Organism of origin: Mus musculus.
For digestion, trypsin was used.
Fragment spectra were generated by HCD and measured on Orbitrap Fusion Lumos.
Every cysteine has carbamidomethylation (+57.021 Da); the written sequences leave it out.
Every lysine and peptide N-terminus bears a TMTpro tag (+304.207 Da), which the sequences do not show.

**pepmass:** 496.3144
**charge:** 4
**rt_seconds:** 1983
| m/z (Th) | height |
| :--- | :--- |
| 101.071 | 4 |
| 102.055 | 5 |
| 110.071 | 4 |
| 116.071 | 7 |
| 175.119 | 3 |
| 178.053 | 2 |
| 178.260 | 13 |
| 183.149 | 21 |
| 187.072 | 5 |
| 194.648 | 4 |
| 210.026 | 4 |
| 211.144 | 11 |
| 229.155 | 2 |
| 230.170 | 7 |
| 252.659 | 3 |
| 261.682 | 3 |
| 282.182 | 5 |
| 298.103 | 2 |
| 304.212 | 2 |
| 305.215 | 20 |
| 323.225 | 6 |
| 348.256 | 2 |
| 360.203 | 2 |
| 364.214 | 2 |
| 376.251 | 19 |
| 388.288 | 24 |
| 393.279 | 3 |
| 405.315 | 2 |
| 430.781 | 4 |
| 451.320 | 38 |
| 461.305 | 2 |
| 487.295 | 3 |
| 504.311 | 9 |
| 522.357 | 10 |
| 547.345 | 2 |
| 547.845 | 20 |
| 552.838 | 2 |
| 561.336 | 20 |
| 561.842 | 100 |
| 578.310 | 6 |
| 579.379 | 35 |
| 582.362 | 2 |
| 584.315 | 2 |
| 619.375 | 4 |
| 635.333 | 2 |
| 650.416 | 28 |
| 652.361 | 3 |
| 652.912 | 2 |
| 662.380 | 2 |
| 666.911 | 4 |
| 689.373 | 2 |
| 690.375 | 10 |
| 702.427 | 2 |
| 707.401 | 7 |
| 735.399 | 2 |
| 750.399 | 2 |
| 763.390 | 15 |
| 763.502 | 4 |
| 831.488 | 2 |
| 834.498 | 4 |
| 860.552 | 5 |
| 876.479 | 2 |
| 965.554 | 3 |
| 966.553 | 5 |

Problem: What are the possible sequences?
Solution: AQGEKPLAGAK
How sure: good, 90%

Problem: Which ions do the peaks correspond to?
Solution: 101.071 (imm(Q)), 102.055 (imm(E)), 183.149 (internal PL-CO), 187.072 (internal GE), 211.144 (internal PL), 261.682 (y_2++), 282.182 (internal PLA), 305.215 (whole tag), 348.256 (a_1), 376.251 (b_1), 430.781 (y_6++), 451.320 (y_1), 504.311 (b_2), 522.357 (y_2), 552.838 (b_5-H2O++), 561.336 (b_3), 561.842 (b_5++), 579.379 (y_3), 619.375 (internal GEK), 650.416 (y_4), 662.380 (a_4), 666.911 (b_7++), 690.375 (b_4), 702.427 (b_8++), 763.502 (y_5), 860.552 (y_6)

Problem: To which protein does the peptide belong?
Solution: Putative adenosylhomocysteinase 3 (Ahcyl2, Q68FL4), residues 220 to 230 (other genes whose proteins hold it: 1).